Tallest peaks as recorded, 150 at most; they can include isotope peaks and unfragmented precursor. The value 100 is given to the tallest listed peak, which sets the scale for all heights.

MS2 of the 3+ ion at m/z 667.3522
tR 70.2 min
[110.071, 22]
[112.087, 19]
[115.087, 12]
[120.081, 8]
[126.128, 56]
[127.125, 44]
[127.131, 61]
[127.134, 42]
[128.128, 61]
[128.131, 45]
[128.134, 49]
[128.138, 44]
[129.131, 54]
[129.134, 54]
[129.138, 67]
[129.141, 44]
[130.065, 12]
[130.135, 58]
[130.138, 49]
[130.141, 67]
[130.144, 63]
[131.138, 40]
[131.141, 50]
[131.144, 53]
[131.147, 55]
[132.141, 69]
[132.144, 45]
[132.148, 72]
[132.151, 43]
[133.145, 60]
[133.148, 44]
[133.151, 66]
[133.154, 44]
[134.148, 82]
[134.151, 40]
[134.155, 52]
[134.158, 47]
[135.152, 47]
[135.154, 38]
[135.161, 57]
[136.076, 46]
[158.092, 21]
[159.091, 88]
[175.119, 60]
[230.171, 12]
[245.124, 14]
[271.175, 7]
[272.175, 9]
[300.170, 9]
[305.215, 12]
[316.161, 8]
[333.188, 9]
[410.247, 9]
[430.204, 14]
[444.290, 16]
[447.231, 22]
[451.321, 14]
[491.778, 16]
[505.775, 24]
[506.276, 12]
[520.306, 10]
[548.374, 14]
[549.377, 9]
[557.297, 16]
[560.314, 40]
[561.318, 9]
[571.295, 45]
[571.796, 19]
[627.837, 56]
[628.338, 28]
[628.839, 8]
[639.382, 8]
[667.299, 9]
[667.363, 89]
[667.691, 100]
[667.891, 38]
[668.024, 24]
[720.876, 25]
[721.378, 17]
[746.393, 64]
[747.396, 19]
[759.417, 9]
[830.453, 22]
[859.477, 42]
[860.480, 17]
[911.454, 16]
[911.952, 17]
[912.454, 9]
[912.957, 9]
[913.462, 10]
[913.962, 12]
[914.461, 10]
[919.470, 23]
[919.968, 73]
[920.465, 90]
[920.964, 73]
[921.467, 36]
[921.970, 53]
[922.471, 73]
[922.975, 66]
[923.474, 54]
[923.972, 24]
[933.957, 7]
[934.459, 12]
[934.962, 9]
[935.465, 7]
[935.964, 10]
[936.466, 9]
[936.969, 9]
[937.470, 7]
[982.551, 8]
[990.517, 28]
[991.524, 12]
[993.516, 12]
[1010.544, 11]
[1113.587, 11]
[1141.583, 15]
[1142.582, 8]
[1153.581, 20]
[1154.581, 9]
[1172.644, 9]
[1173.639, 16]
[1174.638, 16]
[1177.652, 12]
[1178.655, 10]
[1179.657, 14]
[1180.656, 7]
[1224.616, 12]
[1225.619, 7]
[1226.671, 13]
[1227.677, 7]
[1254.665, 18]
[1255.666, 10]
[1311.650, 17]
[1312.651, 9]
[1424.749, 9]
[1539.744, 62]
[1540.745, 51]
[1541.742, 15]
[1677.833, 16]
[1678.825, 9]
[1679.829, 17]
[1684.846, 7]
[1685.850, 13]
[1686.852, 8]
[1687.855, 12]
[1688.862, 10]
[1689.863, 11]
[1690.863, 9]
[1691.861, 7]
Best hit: [+304.2071]-RPMSAYMLWLNASR (0.90)
Modifications: a TMTpro tag on the N-terminus
Theoretical neutral mass: 1999.0456 Da
Intensity explained: 69%
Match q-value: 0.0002
From protein: FACT complex subunit SSRP1 (SSRP1, Q08945)
Protein's organism: Homo sapiens
Order not shown by the fragments: P2-M3, A12-S13
Matched peaks: 112.087 is Imm-R-NH3 | 126.128 is tag reporter | 127.125 is tag reporter | 127.131 is tag reporter | 127.134 is tag reporter | 128.128 is tag reporter | 128.131 is tag reporter | 128.134 is tag reporter | 128.138 is tag reporter | 129.131 is tag reporter | 129.134 is tag reporter | 129.138 is tag reporter | 129.141 is tag reporter | 130.135 is tag reporter | 130.138 is tag reporter | 130.141 is tag reporter | 130.144 is tag reporter | 131.138 is tag reporter | 131.141 is tag reporter | 131.144 is tag reporter | 131.147 is tag reporter | 132.141 is tag reporter | 132.144 is tag reporter | 132.148 is tag reporter | 132.151 is tag reporter | 133.145 is tag reporter | 133.148 is tag reporter | 133.151 is tag reporter | 133.154 is tag reporter | 134.148 is tag reporter | 134.151 is tag reporter | 134.155 is tag reporter | 134.158 is tag reporter | 135.152 is tag reporter | 135.154 is tag reporter | 135.161 is tag reporter | 136.076 is Imm-Y | 158.092 is y1-NH3 | 159.091 is Imm-W | 175.119 is y1 | 245.124 is y2-NH3 | 271.175 is b2-NH3²⁺ | 272.175 is internal LW-CO | 300.170 is internal LW | 305.215 is cleaved tag | 316.161 is y3-NH3 | 333.188 is y3 | 430.204 is y4-NH3 | 447.231 is y4 | 505.775 is b6²⁺ | 506.276 is b6²⁺ isotope | 560.314 is y5 | 561.318 is y5 isotope | 571.295 is b7²⁺ | 571.796 is b7²⁺ isotope | 627.837 is b8²⁺ | 628.338 is b8²⁺ isotope | 628.839 is b8²⁺ 2nd isotope | 720.876 is b9²⁺ | 721.378 is b9²⁺ isotope | 746.393 is y6 | 747.396 is y6 isotope | 759.417 is b4-NH3 | 830.453 is b5-NH3 | 859.477 is y7 | 860.480 is y7 isotope | 982.551 is a6 | 990.517 is y8 | 991.524 is y8 isotope | 993.516 is b6-NH3 | 1010.544 is b6 | 1113.587 is a7 | 1141.583 is b7 | 1142.582 is b7 isotope | 1153.581 is y9 | 1154.581 is y9 isotope | 1224.616 is y10 | 1225.619 is y10 isotope | 1226.671 is a8 | 1227.677 is a8 isotope | 1254.665 is b8 | 1255.666 is b8 isotope | 1311.650 is y11 | 1312.651 is y11 isotope | 1539.744 is y13 | 1540.745 is y13 isotope | 1541.742 is y13 2nd isotope

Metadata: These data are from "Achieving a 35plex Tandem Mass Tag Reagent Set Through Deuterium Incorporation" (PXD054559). The sample analysed here came from Homo sapiens. Conditions of this sample: material: cells. The digesting enzyme was trypsin. Method used for fragmentation: HCD.